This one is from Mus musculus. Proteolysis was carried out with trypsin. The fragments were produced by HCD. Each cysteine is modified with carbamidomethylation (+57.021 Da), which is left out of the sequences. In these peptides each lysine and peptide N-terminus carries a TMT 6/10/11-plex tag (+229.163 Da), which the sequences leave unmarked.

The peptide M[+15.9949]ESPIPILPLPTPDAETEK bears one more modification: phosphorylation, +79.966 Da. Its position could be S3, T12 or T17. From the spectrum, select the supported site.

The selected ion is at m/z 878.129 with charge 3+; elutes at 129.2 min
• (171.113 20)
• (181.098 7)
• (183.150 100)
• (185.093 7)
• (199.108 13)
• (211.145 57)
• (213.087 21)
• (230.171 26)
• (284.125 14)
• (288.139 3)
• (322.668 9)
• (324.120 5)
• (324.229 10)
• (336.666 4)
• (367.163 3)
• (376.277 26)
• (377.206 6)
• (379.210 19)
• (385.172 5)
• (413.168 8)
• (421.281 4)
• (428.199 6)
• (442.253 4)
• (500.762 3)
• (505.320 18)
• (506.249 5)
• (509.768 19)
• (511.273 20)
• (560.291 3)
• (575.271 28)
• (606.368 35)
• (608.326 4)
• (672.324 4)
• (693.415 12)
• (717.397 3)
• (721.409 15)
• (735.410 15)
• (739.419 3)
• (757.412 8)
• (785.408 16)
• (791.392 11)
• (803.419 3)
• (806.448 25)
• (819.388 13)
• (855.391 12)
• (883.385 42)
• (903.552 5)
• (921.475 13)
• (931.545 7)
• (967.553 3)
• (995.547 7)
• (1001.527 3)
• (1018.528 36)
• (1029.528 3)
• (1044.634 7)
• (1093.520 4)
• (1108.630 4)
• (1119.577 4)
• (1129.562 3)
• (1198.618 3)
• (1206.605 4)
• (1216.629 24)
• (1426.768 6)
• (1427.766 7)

Position of the modification: S3. Written out: M[+15.9949]ES[+79.9663]PIPILPLPTPDAETEK. On the basis of b5 at 883.385, y9 at 1216.629 and y11 at 1426.768, the site that fits is S3, not T12. Putting the modification on S3 matches y3 at 606.368, b5 at 883.385 and y7 at 1018.528; putting it on T17 does not.

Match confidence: 0.99
Interpreted peaks:
171.113: int PT-CO
181.098: int PT-H2O
183.150: int PI-CO
185.093: int PD-CO
199.108: int PT
211.145: int PI
213.087: int PD
230.171: intact tag
284.125: int PDA
324.229: int IPI
376.277: y1
377.206: b1
385.172: int TPDA
413.168: int PDAE
421.281: int PIPI
442.253: b2-CH4SO
500.762: y7-H2O 2+
505.320: y2
506.249: b2
509.768: y7 2+
560.291: y8 2+
575.271: b3-H3PO4
606.368: y3
672.324: b4-H3PO4
717.397: y4-H2O
735.410: y4
785.408: b5-H3PO4
806.448: y5
819.388: b5-CH4SO
855.391: a5
883.385: b5
921.475: y6
995.547: b7-H3PO4
1018.528: y7
1029.528: b7-CH4SO
1093.520: b7
1108.630: b8-H3PO4
1119.577: y8
1198.618: y9-H2O
1206.605: b8
1216.629: y9
1426.768: y11
1427.766: y11 13C